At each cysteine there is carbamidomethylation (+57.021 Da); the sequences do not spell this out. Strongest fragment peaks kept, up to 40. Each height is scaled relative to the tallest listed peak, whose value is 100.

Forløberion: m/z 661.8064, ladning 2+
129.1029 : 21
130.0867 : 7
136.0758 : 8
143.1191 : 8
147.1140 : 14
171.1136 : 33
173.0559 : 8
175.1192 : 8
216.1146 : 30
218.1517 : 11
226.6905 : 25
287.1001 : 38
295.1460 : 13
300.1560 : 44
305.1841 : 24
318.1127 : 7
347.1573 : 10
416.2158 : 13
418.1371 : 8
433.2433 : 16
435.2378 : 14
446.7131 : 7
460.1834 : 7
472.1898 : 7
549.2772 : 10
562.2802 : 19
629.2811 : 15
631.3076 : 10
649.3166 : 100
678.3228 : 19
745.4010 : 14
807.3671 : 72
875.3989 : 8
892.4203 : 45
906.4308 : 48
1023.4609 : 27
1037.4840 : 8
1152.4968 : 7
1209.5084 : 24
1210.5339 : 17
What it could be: no peptide assigned
Neutral mass: 1321.598 Da

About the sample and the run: Organism(s): Homo sapiens. Conditions of this sample: strain: HEK293T; material: nuclear extract; extract: pull-down with biotinylated G4-containing core promoter DNA; treatment: vehicle (DMSO). The sample was digested using trypsin. The peptide ions were fragmented by HCD; the mass spectrometer was Orbitrap Exploris 480.